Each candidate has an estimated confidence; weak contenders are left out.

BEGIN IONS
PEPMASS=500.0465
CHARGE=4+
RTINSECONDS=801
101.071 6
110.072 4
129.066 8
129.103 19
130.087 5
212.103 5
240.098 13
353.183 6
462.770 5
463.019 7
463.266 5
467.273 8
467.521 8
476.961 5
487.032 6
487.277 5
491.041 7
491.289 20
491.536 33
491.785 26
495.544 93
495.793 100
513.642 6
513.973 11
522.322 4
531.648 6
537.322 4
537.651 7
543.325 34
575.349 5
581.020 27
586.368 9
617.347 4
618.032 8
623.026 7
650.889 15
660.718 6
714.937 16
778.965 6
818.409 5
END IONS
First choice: QQLAQKEKVERDRKKL (90%)
Theoretical neutral mass: 1996.1542 Da | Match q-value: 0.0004 | Order not shown by the fragments: V9-L16
Explained peaks: 495.793 -> prec-NH3++++, 495.544 -> prec-H2O++++, 543.325 -> y13+++, 581.020 -> y14+++, 714.937 -> y11++, 650.889 -> y10++, 240.098 -> b2-NH3, 586.368 -> y9++, 353.183 -> b3-NH3, 778.965 -> y12++, 101.071 -> a1, 476.961 -> y11+++, 522.322 -> y8++

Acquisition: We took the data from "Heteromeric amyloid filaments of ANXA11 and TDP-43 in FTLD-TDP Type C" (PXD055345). Origin (species): Homo sapiens. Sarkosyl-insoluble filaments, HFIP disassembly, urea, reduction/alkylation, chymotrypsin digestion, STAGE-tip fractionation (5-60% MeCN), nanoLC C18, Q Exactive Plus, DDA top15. Recorded for this sample: material: prefrontal cortex, sarkosyl-insoluble filament extract; clinical group: FTLD-TDP type C; extract: sarkosyl-insoluble, chymotrypsin digest; fraction: 3. Digested with chymotrypsin. Fragmentation: HCD; instrument: Q Exactive Plus.